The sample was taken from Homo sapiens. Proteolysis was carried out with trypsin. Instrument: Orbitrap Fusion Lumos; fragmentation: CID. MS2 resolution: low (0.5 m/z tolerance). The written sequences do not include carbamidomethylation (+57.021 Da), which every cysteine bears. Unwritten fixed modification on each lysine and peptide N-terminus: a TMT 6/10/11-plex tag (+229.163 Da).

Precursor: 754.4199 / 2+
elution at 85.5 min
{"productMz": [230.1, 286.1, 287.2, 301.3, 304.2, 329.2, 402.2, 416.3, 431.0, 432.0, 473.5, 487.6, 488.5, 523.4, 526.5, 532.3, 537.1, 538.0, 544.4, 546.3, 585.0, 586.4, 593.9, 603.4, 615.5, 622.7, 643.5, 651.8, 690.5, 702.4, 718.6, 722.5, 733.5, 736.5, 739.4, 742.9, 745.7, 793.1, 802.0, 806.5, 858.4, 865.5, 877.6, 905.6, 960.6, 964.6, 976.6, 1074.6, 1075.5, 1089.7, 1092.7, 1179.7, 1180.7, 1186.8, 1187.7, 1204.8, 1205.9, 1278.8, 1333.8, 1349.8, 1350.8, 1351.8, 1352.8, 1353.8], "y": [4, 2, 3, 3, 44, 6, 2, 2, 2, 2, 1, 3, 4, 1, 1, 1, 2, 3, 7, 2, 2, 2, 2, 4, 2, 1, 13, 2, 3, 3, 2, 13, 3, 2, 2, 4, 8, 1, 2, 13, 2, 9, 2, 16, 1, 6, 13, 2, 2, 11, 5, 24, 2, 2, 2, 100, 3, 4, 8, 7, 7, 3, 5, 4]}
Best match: VSQVYVAIDER
Probability: 99%
Modified residues: only the fixed ones | Precursor mass error: +0.5 ppm | Matched intensity: 74% | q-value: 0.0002 | Protein: 1-phosphatidylinositol 3-phosphate 5-kinase (PIKFYVE, Q9Y2I7) | Location: 1420-1430 | Order taken from the database: none
Fragment assignments:
mz,ion
287.2,y(2)-NH3
301.3,a(1)
304.2,y(2)
329.2,b(1)
416.3,b(2)
544.4,b(3)
603.4,y(5)
615.5,a(4)
643.5,b(4)
702.4,y(6)
745.7,prec-H2O++
806.5,b(5)
865.5,y(7)
905.6,b(6)
964.6,y(8)
976.6,b(7)
1089.7,b(8)
1092.7,y(9)
1179.7,y(10)
1180.7,y(10) 13C
1186.8,b(9)-H2O
1204.8,b(9)
1205.9,b(9) 13C
1333.8,b(10)